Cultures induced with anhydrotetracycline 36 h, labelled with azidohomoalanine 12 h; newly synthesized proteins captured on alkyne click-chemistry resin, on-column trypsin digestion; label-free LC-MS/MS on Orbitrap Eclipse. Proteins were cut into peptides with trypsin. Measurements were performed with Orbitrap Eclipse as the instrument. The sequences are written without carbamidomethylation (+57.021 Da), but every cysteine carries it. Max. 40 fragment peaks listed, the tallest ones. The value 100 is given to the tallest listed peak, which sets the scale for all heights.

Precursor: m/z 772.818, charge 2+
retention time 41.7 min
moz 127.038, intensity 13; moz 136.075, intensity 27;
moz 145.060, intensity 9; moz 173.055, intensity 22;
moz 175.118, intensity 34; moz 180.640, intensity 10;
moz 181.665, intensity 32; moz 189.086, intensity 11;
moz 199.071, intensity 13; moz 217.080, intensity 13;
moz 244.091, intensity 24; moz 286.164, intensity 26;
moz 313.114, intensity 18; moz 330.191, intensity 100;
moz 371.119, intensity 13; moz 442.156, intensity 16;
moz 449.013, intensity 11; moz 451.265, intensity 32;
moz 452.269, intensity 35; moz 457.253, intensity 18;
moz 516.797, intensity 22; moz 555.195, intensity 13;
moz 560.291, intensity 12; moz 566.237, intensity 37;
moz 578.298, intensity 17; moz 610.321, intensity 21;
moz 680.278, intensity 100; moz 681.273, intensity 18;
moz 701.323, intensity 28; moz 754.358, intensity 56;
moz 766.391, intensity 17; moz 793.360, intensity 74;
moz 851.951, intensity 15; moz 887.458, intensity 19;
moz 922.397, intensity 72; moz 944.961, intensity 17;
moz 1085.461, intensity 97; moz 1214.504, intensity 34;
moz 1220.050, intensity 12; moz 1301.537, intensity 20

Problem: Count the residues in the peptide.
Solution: 14 residues in total.

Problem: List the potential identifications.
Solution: DGASEYEINGSSCR, secure, 99%

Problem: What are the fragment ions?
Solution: 136.075 -> immonium Y, 145.060 -> a2, 173.055 -> b2, 175.118 -> y1, 189.086 -> internal SE-28, 199.071 -> internal SE-18, 217.080 -> internal SE, 244.091 -> b3, 313.114 -> b4-18, 442.156 -> b5-18, 566.237 -> y5, 680.278 -> y6, 793.360 -> y7, 922.397 -> y8, 1085.461 -> y9, 1214.504 -> y10, 1301.537 -> y11

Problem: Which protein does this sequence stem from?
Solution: Chromosome partition protein Smc (smc, P9WGF3), residues 107 to 120.

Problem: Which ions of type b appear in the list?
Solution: b2 and b3.